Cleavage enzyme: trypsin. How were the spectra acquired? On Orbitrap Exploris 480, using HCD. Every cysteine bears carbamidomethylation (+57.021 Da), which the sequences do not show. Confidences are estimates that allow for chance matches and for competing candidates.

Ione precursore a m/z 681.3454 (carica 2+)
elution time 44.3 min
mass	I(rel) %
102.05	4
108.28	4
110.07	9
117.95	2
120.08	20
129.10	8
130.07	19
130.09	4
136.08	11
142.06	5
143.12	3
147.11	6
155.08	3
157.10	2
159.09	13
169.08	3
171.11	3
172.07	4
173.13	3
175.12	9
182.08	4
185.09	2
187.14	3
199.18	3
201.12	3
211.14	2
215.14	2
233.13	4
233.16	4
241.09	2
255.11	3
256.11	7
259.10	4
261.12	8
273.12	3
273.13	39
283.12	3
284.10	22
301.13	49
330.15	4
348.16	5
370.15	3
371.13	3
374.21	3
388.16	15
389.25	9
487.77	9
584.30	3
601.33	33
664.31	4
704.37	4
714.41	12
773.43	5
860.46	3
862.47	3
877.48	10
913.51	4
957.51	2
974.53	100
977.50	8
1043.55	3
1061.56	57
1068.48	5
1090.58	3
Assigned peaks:
175.12,y1
389.25,y3
601.33,y5
714.41,y6
877.48,y7
974.53,y8
487.77,y8(2+)
1061.56,y9
301.13,b2
388.16,b3
584.30,y5-NH3
957.51,y8-NH3
1043.55,y9-H2O
283.12,b2-H2O
284.10,b2-NH3
370.15,b3-H2O
371.13,b3-NH3
273.13,a2
157.10,int SP-CO
185.09,int SP
187.14,int TL-CO
211.14,int LP
215.14,int TL
233.13,int PY-CO
261.12,int PY
330.15,int SPY-H2O
348.16,int SPY
374.21,int PYL
136.08,imm(Y)
159.09,imm(W)
Candidate: NWSPYLPDTLR (confidence 0.99)
PTMs: none; Elemental formula: C63H92N16O18; Theoretical neutral mass: 1360.6776 Da; Intensity explained: 72%; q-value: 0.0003; Observed mass: 1360.676 Da; Order not shown by the fragments: N1-W2, P7-D8, T9-L10